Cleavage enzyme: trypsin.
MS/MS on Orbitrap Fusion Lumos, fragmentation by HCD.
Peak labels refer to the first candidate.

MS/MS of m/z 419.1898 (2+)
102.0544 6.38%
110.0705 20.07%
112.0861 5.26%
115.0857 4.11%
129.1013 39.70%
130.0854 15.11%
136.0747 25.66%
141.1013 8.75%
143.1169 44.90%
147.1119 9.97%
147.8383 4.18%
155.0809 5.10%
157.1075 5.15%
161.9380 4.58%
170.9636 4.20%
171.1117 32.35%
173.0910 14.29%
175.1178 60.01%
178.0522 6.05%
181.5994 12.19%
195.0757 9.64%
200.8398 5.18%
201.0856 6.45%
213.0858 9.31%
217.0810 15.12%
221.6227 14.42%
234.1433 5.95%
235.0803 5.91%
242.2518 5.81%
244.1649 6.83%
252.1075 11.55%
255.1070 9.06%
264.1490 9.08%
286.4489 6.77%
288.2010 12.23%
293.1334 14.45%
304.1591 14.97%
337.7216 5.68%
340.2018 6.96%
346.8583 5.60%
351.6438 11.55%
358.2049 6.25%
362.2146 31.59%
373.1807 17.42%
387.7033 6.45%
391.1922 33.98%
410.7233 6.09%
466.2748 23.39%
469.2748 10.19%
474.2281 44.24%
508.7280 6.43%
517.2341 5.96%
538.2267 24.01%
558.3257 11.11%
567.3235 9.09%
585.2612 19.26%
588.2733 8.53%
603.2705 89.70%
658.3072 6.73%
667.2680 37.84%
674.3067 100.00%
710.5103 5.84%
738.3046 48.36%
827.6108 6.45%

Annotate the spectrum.
102.0544: Imm-E, 112.0861: Imm-R-NH3, 143.1169: a2, 157.1075: y1-H2O, 171.1117: b2, 175.1178: y1, 304.1591: y2, 373.1807: y3-H2O, 391.1922: y3, 474.2281: y4-CH4SO, 538.2267: y4, 603.2705: y5-CH4SO, 667.2680: y5, 674.3067: y6-CH4SO, 738.3046: y6

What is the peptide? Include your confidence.
VAEM(+15.99)SER
Assignment confidence: 0.99
Lower-ranked matches: -

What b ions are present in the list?
b2.

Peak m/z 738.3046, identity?
At m/z 738.3046: y6, corresponding to the last 6 residues (AEMSER), charge 1+.

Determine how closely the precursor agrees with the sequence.
Since the calculated m/z is 419.1922, the error works out to -5.7 ppm.

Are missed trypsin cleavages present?
No.